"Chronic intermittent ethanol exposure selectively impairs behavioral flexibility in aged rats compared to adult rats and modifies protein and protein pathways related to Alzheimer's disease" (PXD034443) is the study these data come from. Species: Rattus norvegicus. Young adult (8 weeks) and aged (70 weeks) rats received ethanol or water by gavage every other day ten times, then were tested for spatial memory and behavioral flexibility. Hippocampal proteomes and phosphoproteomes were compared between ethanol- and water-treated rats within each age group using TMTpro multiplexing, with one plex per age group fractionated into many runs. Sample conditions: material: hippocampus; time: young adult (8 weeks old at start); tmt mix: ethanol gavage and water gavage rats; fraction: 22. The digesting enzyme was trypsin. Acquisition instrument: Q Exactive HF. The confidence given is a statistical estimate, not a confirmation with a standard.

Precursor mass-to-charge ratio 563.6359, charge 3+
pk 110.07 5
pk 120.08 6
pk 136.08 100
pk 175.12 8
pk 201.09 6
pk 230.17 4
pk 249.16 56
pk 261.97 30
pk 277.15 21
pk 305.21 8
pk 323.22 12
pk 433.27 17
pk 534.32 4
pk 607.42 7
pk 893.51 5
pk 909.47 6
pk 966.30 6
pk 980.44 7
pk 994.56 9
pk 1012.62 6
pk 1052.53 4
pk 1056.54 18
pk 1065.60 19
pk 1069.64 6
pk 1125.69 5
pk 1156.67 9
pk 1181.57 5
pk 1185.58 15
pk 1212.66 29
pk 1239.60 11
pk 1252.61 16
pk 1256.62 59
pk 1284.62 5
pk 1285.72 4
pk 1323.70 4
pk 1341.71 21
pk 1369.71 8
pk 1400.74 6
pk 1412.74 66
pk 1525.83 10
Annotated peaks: {"y2": 607.42, "y5": 893.51, "y6": 994.56, "y7": 1065.60, "y8": 1212.66, "y9": 1341.71, "y10": 1412.74, "y11": 1525.83, "b2": 277.15, "y9-H2O": 1323.70, "a2": 249.16, "AE internal": 201.09, "imm. F": 120.08, "imm. Y": 136.08, "cleaved tag": 305.21}
Putative peptide: YLAEFATGNDRK(+304.21)
Probability: 0.99
Monoisotopic mass: 1687.8854 Da | Precursor mass error: +0.3 ppm | Share of listed intensity explained: 57% | Bond coverage: 8 of 11 | Protein's organism: Rattus norvegicus | Measured neutral mass: 1687.886 Da | Order not fixed by the main ion series: G8-D10, R11-K12